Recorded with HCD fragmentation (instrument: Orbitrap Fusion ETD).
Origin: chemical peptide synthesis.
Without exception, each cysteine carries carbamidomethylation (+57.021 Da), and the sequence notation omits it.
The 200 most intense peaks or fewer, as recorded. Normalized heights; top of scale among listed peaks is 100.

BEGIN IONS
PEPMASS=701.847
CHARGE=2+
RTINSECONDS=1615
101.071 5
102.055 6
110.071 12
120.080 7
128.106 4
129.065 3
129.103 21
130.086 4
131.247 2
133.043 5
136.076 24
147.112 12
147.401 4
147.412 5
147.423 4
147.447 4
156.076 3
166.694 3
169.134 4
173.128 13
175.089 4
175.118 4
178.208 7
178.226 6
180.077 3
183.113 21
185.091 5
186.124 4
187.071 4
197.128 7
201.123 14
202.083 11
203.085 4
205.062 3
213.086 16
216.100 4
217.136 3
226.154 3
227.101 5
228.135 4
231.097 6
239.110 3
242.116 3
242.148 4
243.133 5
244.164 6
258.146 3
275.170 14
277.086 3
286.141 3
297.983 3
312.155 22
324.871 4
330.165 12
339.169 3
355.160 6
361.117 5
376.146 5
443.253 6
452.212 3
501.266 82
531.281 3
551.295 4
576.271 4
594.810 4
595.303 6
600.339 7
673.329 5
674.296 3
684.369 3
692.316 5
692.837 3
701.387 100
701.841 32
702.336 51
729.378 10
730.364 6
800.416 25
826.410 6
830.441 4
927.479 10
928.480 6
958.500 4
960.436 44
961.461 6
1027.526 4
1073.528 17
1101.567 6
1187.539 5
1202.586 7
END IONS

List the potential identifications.
VTELCAEVPEQK
Est. probability: 99%
Alternative assignments: none

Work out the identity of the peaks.
imm. Q (101.071), imm. E (102.055), y1-18 (129.103), y1-17 (130.086), imm. C(cam) (133.043), y1 (147.112), internal-VP-28 (169.134), a2 (173.128), b2-18 (183.113), internal-VP (197.128), b2 (201.123), internal-TE-18 (213.086), internal-PE (227.101), internal-TE (231.097), internal-EL (243.133), y2-17 (258.146), y2 (275.170), b3-18 (312.155), b3 (330.165), internal-PEQ (355.160), internal-CAE (361.117), b4 (443.253), y4 (501.266), y5 (600.339), prec-18^2 (692.837), prec^2 (701.841), prec^2 iso1 (702.336), y6 (729.378), y7 (800.416), y8 (960.436), y9 (1073.528), y10 (1202.586)

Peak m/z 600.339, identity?
The peak at m/z 600.339 comes from y5, that is, the last 5 residues (VPEQK), charge 1+.

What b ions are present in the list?
b2, b3 and b4.

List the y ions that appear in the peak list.
y1, y2, y4, y5, y6, y7, y8, y9 and y10.